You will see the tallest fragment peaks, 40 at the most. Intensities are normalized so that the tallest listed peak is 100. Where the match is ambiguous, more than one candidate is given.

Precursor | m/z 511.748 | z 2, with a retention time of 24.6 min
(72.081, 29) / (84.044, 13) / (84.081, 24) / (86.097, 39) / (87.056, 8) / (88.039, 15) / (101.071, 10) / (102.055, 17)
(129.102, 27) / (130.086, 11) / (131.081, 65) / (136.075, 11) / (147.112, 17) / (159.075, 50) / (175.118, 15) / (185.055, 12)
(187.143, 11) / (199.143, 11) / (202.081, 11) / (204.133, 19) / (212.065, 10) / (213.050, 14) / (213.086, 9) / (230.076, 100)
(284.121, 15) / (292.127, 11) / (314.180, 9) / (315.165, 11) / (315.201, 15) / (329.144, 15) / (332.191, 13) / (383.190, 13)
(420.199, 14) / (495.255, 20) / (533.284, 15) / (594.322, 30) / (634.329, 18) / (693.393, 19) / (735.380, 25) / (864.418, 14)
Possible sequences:
  SAETTLNMR (confidence 99%)
PTMs: none
Elemental formula: C40H71N13O16S
Monoisotopic mass: 1021.4862 Da
Matched intensity: 36%
Protein: Putative General secretion pathway protein D (NITMOv2_3369, A0A0K2GFN2)
Protein positions: 517-525
Precursor neutral mass: 1021.481 Da
Residues the ladder does not order: S1-A2, N7-M8
Peaks accounted for: 84.04 (immonium E-H2O) | 86.10 (immonium L/I) | 87.06 (immonium N) | 102.06 (immonium E) | 131.08 (a2) | 159.08 (b2) | 175.12 (y1) | 420.20 (y3) | 533.28 (y4) | 634.33 (y5) | 735.38 (y6) | 864.42 (y7)
Further peaks fit a co-eluting peptide: DNVVVYQGK [z=2] - 147.11 (y1) | 204.13 (y2) | 230.08 (b2) | 329.14 (b3) | 332.19 (y3) | 495.26 (y4) | 594.32 (y5) | 693.39 (y6)

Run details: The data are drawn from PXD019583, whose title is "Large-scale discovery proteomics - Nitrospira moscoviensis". The sample comes from Nitrospira moscoviensis. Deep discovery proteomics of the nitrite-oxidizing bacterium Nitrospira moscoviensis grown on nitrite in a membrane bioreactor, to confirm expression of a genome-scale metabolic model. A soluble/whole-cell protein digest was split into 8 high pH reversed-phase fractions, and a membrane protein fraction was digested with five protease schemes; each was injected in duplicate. Recorded for this sample: run type: fraction series; strain: M-1; genome: NZ_CP011801.1; material: cells; medium: NOB mineral salts medium with nitrite; setting: membrane bioreactor, steady state; extract: soluble protein fraction, high pH reversed-phase fractionated; fraction: high pH fraction 2. Protein cleavage by trypsin. The measurements were made on Q Exactive.